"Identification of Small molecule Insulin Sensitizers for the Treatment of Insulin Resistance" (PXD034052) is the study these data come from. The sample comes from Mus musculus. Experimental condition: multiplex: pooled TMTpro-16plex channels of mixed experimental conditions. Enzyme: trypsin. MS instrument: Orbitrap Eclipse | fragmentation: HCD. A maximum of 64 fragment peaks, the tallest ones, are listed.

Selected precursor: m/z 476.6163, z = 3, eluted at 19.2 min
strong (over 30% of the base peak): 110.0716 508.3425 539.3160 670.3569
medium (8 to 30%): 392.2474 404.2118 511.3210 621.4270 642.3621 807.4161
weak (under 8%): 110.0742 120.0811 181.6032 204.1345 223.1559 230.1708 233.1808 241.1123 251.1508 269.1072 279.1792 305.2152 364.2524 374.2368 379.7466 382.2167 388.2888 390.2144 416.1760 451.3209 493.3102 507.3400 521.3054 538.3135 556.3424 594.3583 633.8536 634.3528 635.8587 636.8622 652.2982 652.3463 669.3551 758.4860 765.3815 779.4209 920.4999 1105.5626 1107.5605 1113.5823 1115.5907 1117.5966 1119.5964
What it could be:
1. [+304.2071]-SFMHIGK[+304.2071] [0.99]
Error: +1.3 ppm
Explained intensity: 90%
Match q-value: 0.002
Taxon: Mus musculus
Measured neutral mass: 1426.827 Da
Assignments: b3 (670.3569), imm H (110.0716), y2 (508.3425), b2 (539.3160), y3 (621.4270), a3 (642.3621), b1 (392.2474), b4 (807.4161), a2 (511.3210), b4²⁺ (404.2118), b2-H2O (521.3054), a4 (779.4209), y1 (451.3209), int. HI-CO (223.1559), y4 (758.4860), whole tag (305.2152), y4²⁺ (379.7466), int. HI (251.1508), int. MH (269.1072), imm F (120.0811), b3-H2O (652.3463), int. MH-CO (241.1123), int. FMH (416.1760), a1 (364.2524), b5 (920.4999)